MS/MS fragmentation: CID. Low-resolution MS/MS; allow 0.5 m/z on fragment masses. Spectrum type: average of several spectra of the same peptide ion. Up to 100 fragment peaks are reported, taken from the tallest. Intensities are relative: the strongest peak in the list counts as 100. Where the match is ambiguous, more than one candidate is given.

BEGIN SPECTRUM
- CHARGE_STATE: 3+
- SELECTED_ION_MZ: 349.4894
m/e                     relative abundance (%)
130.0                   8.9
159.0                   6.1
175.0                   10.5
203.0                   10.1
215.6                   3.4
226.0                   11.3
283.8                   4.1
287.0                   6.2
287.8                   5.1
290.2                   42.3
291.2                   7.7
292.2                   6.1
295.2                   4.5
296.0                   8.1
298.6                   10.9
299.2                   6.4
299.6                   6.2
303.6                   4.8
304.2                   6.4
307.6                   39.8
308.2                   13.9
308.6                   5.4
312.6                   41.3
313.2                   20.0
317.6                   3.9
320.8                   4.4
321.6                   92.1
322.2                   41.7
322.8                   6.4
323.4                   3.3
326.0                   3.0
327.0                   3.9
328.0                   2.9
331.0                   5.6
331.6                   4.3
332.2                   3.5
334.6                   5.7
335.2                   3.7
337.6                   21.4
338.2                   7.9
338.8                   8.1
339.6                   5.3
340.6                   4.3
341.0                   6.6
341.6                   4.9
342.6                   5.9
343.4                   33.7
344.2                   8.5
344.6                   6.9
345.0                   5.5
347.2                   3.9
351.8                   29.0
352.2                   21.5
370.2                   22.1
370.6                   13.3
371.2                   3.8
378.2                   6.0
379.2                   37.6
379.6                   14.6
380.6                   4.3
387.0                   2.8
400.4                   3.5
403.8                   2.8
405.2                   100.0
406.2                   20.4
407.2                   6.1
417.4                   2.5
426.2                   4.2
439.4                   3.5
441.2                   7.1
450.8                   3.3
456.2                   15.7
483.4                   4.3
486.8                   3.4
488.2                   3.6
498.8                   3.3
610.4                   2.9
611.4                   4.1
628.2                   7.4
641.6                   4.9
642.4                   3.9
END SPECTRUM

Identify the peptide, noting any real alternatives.
KPDDWDDR (confidence 98%)

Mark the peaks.
y1 175.0; y2 290.2; y3 405.2; y3++ 203.0; y4++ 296.0; b2 226.0; b4 456.2; b5++ 321.6; b6++ 379.2; b5-H2O++ 312.6; b6-H2O++ 370.2; parent-H2O+++ 343.4; W immonium 159.0; y3 M+1 406.2